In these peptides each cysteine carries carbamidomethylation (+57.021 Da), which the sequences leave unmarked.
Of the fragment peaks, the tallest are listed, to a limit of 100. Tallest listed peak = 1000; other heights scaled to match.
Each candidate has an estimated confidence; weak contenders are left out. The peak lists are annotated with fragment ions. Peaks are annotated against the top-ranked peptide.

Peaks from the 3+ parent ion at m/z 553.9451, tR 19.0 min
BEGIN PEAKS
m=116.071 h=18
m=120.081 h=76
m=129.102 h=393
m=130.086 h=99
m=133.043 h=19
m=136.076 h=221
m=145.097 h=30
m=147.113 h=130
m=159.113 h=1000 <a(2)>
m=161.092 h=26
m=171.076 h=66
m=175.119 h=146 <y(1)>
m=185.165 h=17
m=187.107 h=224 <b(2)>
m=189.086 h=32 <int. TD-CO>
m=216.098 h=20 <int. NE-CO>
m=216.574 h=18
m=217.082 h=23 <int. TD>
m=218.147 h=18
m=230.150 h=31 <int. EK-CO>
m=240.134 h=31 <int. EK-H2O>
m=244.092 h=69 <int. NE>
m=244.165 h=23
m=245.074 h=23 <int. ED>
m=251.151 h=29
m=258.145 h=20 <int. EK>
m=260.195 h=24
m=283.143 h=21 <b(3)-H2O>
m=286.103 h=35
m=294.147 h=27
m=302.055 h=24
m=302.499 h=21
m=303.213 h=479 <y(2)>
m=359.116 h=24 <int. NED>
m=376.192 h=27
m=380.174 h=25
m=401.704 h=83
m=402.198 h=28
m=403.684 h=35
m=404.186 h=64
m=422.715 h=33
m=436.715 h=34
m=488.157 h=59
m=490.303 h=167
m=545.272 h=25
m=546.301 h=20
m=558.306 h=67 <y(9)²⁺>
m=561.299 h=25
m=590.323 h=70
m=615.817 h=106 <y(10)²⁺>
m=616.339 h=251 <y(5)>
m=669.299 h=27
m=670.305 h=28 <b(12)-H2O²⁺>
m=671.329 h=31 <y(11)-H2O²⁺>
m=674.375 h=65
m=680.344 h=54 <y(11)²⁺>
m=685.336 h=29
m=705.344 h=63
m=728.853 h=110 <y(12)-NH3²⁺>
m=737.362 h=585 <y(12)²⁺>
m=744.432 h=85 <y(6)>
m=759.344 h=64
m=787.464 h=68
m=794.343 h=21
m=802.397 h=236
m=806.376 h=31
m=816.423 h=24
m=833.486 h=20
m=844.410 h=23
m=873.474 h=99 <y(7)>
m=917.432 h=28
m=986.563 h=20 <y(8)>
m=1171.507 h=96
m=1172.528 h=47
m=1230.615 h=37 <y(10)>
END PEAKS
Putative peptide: SVNEDELEKPTDKR
Confidence: almost certain, 99%
Formula: C68H114N20O28
Monoisotopic mass: 1658.8111 Da
Precursor mass error: +1.4 ppm
Matched intensity: 56%
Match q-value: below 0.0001
Measured neutral mass: 1658.813 Da
Order taken from the database: S1-V2, P10-D12

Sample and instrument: The origin of the sample is Nasonia vitripennis. Protein digestion was performed with trypsin. Instrument for these spectra: Q Exactive HF.